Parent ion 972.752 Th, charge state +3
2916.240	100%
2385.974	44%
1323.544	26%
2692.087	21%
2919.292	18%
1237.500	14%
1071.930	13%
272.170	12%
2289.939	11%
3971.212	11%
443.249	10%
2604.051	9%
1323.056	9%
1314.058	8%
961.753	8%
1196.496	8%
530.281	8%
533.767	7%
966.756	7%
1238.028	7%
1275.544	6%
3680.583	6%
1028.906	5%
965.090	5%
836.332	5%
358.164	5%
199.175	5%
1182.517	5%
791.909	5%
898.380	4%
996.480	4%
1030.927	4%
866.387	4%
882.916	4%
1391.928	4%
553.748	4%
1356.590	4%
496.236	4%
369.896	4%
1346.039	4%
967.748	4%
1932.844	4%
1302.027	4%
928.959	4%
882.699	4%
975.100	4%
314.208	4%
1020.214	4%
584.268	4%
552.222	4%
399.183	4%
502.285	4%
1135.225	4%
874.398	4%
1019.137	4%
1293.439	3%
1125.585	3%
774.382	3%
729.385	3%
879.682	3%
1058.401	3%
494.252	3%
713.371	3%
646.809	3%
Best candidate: LLSESPFSC[Carbamidomethyl]DELTESDN[Deamidated]KRC[Carbamidomethyl]C[Carbamidomethyl]DPR
P(correct): 90%
Modified residues: carbamidomethylation on C9, deamidation on N17, carbamidomethylation on C20 and carbamidomethylation on C21; Elemental formula: C117H186N34O47S3; Share of listed intensity explained: 41%; Backbone bonds with an ion: 8 of 23; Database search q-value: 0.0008; Organism: Mus musculus; Neutral mass: 2915.234 Da
What each peak is:
- 272.17: y2
- 314.21: b3
- 358.16: internal-DEL
- 443.25: b4
- 496.24: y7²⁺
- 502.29: a5
- 530.28: b5
- 553.75: y8²⁺
- 966.76: prec-H2O³⁺
- 1071.93: y17²⁺
- 1237.50: y20²⁺
- 1302.03: y21²⁺
- 1314.06: b22-H2O²⁺
- 1323.06: b22²⁺
- 2289.94: y18
- 2916.24: prec

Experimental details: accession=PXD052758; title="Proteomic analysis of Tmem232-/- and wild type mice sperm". Sample: Mus musculus. Experimental condition: material: sperm from caudal epididymis; time: 8 weeks old; multiplexed genotypes: Tmem232 knockout and wild type. Digest: trypsin. The experiment used timsTOF Pro as its mass spectrometer. Fragment peaks have been charge-reduced to 1+ wherever their charge could be determined.